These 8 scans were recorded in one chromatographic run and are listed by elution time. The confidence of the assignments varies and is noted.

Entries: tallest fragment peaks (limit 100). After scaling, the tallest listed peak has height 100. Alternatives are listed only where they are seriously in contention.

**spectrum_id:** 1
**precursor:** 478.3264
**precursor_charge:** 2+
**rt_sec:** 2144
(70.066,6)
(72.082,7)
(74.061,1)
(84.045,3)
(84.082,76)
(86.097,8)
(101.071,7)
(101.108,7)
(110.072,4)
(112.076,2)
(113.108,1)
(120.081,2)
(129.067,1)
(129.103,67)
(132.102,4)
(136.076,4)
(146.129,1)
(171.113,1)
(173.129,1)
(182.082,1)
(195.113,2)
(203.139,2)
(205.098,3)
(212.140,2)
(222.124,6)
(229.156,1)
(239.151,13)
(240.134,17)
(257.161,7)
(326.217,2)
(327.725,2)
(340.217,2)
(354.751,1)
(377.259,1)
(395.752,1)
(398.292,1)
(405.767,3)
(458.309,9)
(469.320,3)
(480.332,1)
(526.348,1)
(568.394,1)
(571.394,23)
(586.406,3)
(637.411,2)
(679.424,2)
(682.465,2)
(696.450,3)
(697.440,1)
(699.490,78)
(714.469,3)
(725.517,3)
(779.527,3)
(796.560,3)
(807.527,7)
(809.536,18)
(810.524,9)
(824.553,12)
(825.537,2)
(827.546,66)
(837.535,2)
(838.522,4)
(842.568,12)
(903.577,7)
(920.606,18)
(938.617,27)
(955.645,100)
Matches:
#1 KQKIRVAL [confident]
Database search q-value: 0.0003
Protein match: snRNA-activating protein complex subunit 1 (SNAPC1, Q16533)
Location: 94-101
Peak labels:
y1 132.102
y2 203.139
y4 458.309
y5 571.394
y6 699.490
y7 827.546
b2 257.161
b5^2 327.725
b6^2 377.259
b7 824.553
y6-NH3 682.465
y7-NH3 810.524
y7-NH3^2 405.767
b2-H2O 239.151
b2-NH3 240.134
b4-H2O 480.332
b5-NH3 637.411
b7-NH3 807.527
a1 101.108
p-H2O^2 469.320
p 955.645
VA internal 171.113
QKIR internal 526.348
immonium V 72.082
immonium Q-NH3 84.045
immonium K-NH3 84.082
immonium L/I 86.097
immonium Q 101.071

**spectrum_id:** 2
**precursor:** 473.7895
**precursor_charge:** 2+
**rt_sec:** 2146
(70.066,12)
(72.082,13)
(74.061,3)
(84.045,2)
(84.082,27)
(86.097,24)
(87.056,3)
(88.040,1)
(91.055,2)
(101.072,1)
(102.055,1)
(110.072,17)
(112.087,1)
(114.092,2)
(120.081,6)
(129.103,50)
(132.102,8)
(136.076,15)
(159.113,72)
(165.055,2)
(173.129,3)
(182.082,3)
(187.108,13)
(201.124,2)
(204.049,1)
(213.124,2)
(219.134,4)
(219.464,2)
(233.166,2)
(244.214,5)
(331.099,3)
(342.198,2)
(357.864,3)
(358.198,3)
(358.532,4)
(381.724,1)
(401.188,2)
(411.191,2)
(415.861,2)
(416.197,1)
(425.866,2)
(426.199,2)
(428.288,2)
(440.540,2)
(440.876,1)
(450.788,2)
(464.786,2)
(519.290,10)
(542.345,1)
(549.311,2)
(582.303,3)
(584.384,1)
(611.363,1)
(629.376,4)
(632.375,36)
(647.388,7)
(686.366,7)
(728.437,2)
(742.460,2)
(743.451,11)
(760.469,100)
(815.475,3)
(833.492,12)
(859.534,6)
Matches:
#1 SVKLRGSSL [confident]
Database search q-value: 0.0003
Protein match: Wee1-like protein kinase (WEE1, P30291)
Location: 205-213
Peak labels:
y1 132.102
y2 219.134
y5 519.290
y6 632.375
y7 760.469
y8 859.534
b2 187.108
b4 428.288
b5 584.384
b7 728.437
b8 815.475
y1-H2O 114.092
y2-H2O 201.124
y7-H2O 742.460
a2 159.113
p-H2O^2 464.786
immonium V 72.082
immonium K-NH3 84.082
immonium L/I 86.097
immonium R-NH3 112.087

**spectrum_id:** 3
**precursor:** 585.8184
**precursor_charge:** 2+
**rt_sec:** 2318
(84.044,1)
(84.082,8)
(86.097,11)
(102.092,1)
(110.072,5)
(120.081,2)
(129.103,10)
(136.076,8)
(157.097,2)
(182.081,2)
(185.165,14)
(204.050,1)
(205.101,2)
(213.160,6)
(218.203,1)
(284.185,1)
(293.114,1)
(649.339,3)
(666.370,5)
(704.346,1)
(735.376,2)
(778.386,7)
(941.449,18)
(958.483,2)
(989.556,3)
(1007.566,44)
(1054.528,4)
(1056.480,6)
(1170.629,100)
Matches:
#1 VLYETRARY [fairly confident]
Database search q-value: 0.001
Protein match: Polyphosphoinositide phosphatase (FIG4, Q92562)
Location: 16-24
Peak labels:
y1 182.081
y5 666.370
y7 958.483
b2 213.160
b8 989.556
y5-NH3 649.339
y6-NH3 778.386
y7-NH3 941.449
y8-NH3 1054.528
a2 185.165
p 1170.629
immonium E-H2O 84.044
immonium L/I 86.097
immonium Y 136.076

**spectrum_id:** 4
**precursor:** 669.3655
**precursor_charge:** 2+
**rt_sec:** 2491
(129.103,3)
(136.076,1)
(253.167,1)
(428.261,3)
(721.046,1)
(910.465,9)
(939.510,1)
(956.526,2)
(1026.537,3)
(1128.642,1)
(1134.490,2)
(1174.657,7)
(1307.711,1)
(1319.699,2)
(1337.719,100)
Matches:
#1 SALRPSTSRSLY [tentative]
Peak labels:
y8 910.465
b4 428.261
b9 956.526
b9-NH3 939.510
b10-NH3 1026.537
p 1337.719
immonium Y 136.076

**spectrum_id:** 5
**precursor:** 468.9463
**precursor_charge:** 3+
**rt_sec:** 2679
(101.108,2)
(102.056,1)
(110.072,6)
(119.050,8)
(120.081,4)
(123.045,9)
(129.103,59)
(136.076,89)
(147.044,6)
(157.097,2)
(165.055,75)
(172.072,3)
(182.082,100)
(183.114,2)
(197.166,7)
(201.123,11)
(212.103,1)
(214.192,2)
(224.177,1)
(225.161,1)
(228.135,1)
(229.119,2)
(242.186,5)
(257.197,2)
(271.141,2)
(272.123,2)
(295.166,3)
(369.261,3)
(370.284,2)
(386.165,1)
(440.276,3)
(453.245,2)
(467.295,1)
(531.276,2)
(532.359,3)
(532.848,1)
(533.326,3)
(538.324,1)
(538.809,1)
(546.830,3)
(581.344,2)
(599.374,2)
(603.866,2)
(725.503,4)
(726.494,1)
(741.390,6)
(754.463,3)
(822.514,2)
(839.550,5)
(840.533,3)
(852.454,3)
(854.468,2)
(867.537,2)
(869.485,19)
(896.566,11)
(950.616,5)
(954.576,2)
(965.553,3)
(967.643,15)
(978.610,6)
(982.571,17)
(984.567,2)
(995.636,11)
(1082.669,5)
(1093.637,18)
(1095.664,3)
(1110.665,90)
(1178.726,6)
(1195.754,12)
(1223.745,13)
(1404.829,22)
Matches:
#1 KIKKGGLNGVDIY [confident]
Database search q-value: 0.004
Protein match: Low-density lipoprotein receptor (LDLR, P01130)
Location: 541-553
Peak labels:
y1 182.082
y2 295.166
b2 242.186
b3 370.284
b7 725.503
b8 839.550
b9 896.566
b10 995.636
b11 1110.665
b12 1223.745
b2-H2O 224.177
b2-NH3 225.161
b8-NH3 822.514
b9-NH3^2 440.276
b10-NH3 978.610
b11-NH3 1093.637
b11-H2O^2 546.830
b12-NH3^2 603.866
a1 101.108
a2 214.192
a10 967.643
a11 1082.669
a12 1195.754
p 1404.829
GV-CO internal 129.103
GV internal 157.097
NG internal 172.072
DI-CO internal 201.123
LN internal 228.135
DI internal 229.119
KK internal 257.197
NGV internal 271.141
GVD internal 272.123
NGVD internal 386.165
immonium Y 136.076

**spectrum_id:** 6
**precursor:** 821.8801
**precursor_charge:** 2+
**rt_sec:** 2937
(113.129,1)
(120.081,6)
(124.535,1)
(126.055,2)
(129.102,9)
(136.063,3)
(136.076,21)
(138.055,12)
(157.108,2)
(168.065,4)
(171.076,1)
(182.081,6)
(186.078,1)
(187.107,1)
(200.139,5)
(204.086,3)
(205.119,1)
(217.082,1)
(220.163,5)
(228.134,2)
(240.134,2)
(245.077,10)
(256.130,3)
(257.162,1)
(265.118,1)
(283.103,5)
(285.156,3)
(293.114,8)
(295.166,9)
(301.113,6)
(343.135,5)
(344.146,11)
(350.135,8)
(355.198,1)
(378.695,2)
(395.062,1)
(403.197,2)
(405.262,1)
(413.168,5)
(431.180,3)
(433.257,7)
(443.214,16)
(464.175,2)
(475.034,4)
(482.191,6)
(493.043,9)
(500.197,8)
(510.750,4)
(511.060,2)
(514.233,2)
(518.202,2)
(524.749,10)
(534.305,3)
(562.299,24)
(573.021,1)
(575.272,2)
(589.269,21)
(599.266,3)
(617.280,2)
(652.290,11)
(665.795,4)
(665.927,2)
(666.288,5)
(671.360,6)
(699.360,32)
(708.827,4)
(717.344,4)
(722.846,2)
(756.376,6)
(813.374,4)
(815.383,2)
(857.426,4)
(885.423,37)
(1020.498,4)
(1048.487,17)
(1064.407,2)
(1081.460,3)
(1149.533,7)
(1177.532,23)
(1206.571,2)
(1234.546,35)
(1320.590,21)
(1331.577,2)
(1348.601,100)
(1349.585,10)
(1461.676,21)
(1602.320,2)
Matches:
#1 RYLEHGEYEGNLY [confident]
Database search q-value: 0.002
Protein match: MAGUK p55 subfamily member 2 (MPP2, Q14168)
Location: 439-451
Peak labels:
y1 182.081
y2 295.166
y9 1081.460
b3 433.257
b4 562.299
b5 699.360
b6 756.376
b6^2 378.695
b7 885.423
b7^2 443.214
b8 1048.487
b8^2 524.749
b9 1177.532
b9^2 589.269
b10 1234.546
b11 1348.601
b12 1461.676
b11-NH3 1331.577
b11-H2O^2 665.795
b11-NH3^2 666.288
a3 405.262
a4 534.305
a5 671.360
a7 857.426
a8 1020.498
a9 1149.533
p-NH3^2 813.374
NL-CO internal 200.139
NL internal 228.134
EY-CO internal 265.118
EGN-H2O internal 283.103
GNL internal 285.156
EY internal 293.114
EGN internal 301.113
GEY internal 350.135
YEGN internal 464.175
immonium Y 136.076

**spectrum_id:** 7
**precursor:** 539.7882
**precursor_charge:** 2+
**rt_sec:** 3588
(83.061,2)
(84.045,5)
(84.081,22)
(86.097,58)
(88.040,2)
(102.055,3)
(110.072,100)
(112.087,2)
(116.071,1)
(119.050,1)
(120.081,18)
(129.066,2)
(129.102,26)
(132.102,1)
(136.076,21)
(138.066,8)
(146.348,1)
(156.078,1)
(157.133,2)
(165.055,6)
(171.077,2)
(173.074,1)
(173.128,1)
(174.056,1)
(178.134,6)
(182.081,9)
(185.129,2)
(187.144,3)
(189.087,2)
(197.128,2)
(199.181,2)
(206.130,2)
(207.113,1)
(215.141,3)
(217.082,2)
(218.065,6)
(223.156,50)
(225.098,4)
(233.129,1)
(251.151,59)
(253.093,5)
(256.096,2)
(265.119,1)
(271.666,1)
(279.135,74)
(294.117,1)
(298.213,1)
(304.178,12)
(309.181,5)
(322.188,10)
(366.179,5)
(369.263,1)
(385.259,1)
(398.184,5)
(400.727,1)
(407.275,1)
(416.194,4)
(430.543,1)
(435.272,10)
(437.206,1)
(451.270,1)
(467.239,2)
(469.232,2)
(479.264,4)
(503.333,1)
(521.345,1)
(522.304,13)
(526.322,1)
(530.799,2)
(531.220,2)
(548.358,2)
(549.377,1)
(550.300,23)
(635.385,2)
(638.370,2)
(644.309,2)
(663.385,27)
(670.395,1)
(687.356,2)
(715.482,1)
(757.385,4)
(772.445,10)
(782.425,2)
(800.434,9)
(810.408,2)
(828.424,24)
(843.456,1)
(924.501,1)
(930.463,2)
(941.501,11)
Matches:
#1 HLAILDHPY [confident]
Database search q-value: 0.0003
Protein match: Endoribonuclease Dicer (DICER1, Q9UPY3)
Location: 178-186
Peak labels:
y1 182.081
y2 279.135
y3 416.194
y4 531.220
y5 644.309
y6 757.385
y7 828.424
y8 941.501
b2 251.151
b3 322.188
b4 435.272
b5 548.358
b6 663.385
b7 800.434
b7^2 400.727
y3-H2O 398.184
y7-H2O 810.408
b3-H2O 304.178
b7-H2O 782.425
a2 223.156
a4 407.275
a6 635.385
a7 772.445
LA-CO internal 157.133
LA internal 185.129
DH-CO internal 225.098
DH internal 253.093
LAI internal 298.213
LDH internal 366.179
ILDH internal 479.264
immonium L/I 86.097
immonium D 88.040
immonium H 110.072
immonium Y 136.076

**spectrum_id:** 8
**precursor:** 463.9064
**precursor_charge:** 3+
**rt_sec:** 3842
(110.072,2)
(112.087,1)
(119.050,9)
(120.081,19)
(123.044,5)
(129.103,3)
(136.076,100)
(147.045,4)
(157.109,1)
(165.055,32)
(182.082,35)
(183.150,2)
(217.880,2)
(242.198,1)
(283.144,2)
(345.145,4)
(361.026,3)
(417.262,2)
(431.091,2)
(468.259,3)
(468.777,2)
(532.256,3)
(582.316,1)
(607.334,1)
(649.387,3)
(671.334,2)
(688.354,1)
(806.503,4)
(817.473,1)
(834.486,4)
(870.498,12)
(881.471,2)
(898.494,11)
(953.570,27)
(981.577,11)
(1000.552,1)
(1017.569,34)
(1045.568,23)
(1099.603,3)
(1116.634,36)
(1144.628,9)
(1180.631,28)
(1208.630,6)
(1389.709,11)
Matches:
#1 RLM[+15.9949]DRPIFYY [confident]
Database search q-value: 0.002
Protein match: N-acetylgalactosamine-6-sulfatase (GALNS, P34059)
Location: 376-385
Peak labels:
y1 182.082
y2 345.145
b4 532.256
b5 688.354
b7 898.494
b8 1045.568
b9 1208.630
b4-CH4SO 468.259
b5-NH3 671.334
b7-NH3 881.471
b9-CH4SO 1144.628
a2 242.198
a7 870.498
a8 1017.569
a9 1180.631
p 1389.709
immonium R-NH3 112.087
immonium F 120.081
immonium Y 136.076

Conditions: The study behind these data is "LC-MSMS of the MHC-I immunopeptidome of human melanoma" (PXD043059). The biological source of the sample is Homo sapiens. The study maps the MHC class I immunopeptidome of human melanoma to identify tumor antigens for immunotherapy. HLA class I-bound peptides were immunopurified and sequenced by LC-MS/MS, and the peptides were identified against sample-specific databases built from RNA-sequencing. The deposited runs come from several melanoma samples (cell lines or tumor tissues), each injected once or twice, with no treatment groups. No protease digestion was performed before the peptides were measured. Acquired on orbitrap.